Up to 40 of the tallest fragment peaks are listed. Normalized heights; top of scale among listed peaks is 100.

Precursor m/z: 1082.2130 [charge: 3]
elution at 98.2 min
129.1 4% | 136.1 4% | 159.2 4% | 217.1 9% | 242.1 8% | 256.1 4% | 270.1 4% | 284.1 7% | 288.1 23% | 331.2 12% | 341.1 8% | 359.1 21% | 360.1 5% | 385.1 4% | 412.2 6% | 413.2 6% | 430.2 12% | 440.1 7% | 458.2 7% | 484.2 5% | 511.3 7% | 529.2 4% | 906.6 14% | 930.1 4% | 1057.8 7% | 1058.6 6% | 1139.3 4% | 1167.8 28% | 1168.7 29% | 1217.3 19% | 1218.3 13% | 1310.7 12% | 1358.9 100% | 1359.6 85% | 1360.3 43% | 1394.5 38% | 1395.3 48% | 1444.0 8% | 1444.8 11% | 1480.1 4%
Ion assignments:
1358.9  y23++
1394.5  y24++
1167.8  y20++
288.1  b3
359.1  b4
1217.3  y21++
331.2  y2
430.2  a5
217.1  b2
341.1  b4-H2O
1444.0  y25++
440.1  b5-H2O
458.2  b5
1057.8  y18++
511.3  b6-H2O
360.1  b4 M+1
270.1  b3-H2O
1139.3  y19++
529.2  b6
159.2  imm(W)
136.1  imm(Y)
Best hit: SEAAVAPWVGYNEEETIQQQILALSADRR
Confidence: highly likely, 90%
Chemical formula: C141H222N40O48 | Calculated mass: 3243.6160 Da | Mass error: +0.4 ppm | Matched intensity: 52% | Cleavages seen: 10 of 28 | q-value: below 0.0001 | Residues whose order the peaks leave open: S1-E2, P7-W8, N12-D27

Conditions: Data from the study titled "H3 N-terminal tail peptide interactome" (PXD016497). This sample is of Xenopus laevis origin. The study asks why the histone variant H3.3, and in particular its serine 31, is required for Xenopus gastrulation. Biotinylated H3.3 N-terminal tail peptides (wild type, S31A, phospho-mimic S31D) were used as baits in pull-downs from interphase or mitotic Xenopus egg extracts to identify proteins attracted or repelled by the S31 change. Sample conditions: material: egg extract; extract: biotinylated H3.3 N-terminal tail peptide pull-down, streptavidin beads. Cleavage enzyme: trypsin. Spectra from Orbitrap Fusion, fragmentation method HCD. Expect fragment mass errors of up to 0.5 m/z.